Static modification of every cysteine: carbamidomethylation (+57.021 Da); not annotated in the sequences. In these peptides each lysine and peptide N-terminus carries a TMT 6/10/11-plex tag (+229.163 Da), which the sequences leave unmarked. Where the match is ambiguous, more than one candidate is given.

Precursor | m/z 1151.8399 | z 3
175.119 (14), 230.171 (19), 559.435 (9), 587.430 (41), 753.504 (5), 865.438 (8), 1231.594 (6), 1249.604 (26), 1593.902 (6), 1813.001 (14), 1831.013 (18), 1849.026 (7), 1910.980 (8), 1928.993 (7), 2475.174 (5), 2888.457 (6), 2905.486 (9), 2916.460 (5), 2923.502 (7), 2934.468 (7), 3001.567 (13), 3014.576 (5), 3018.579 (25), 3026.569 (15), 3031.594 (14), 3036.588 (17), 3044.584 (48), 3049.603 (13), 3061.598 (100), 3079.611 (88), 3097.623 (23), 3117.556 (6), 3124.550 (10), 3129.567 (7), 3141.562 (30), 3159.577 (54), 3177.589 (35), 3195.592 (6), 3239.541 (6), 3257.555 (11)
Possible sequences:
* KPS[+79.9663]GGSS[+79.9663]RGNS[+79.9663]RPGT[+79.9663]PSAEGGSTSSTLR	0.15
* KPS[+79.9663]GGS[+79.9663]SRGNS[+79.9663]RPGT[+79.9663]PSAEGGSTSSTLR	0.15
* KPS[+79.9663]GGS[+79.9663]S[+79.9663]RGNSRPGT[+79.9663]PSAEGGSTSSTLR	0.15
* KPSGGS[+79.9663]S[+79.9663]RGNS[+79.9663]RPGT[+79.9663]PSAEGGSTSSTLR	0.05
* anything else	0.50
Precursor neutral mass: 3452.498 Da
Peak identities (first sequence): b1 (587.430), y13 (1249.604), intact tag (230.171), y1 (175.119), a1 (559.435), y9 (865.438), y13-H2O (1231.594), b3-H3PO4 (753.504)

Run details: Sample organism: Homo sapiens. Recorded for this sample: strain: iPSC line with NKX2-1 GFP and SFTPC tdTomato reporters; material: iPSC-derived alveolar epithelial type 2 cells; genotype: doxycycline-inducible KRAS G12D in AAVS1; extract: phosphopeptide enrichment; tmt mix: doxycycline vs vehicle. Protease used: trypsin. The instrument in this experiment was Q Exactive HF-X. Fragment peaks have been charge-reduced to 1+ wherever their charge could be determined.